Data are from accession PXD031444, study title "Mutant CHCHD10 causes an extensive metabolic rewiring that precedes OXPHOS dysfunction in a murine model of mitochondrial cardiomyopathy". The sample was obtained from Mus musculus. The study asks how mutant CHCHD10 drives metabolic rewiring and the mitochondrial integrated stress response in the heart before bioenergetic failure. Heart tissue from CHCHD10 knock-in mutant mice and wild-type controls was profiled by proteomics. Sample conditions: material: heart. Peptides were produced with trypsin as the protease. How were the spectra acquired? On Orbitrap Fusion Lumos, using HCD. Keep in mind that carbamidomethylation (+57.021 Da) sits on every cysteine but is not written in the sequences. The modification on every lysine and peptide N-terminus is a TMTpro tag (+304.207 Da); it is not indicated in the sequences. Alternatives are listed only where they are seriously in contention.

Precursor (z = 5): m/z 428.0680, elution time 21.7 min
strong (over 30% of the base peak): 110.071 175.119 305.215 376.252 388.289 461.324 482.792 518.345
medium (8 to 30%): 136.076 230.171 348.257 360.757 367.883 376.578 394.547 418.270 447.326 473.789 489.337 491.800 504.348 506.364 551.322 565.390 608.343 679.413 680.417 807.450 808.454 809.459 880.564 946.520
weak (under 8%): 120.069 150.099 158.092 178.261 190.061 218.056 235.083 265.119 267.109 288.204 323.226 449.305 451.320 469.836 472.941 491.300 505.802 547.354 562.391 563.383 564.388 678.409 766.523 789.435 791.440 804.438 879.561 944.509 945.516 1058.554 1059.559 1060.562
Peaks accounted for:
- y1 +R, 175.119
- y2 +I, 288.204
- y3^2+ +K, 360.757
- y4^2+ +D, 418.270
- y5^2+ +E, 482.792
- y6^2+ +H, 551.322
- y6^3+, 367.883
- y7^2+ +N, 608.343
- b1 +A, 376.252
- b2 +L, 489.337
- b3^2+ +K, 461.324
- b4^2+ +N, 518.345
- b7^3+ +HED, 472.941
- y1-NH3, 158.092
- y5-H2O^2+, 473.789
- a1, 348.257
- int HE, 267.109
- int KN, 547.354
- imm. H, 110.071
- intact tag, 305.215
First choice: ALKNHEDKIR - high, 99%
Monoisotopic mass: 2135.2997 Da; Matched intensity: 60%; Cleavages seen: 9 of 9; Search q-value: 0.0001; Source protein: EH domain-containing protein 1 (Ehd1, Q9WVK4); Residues: 206-215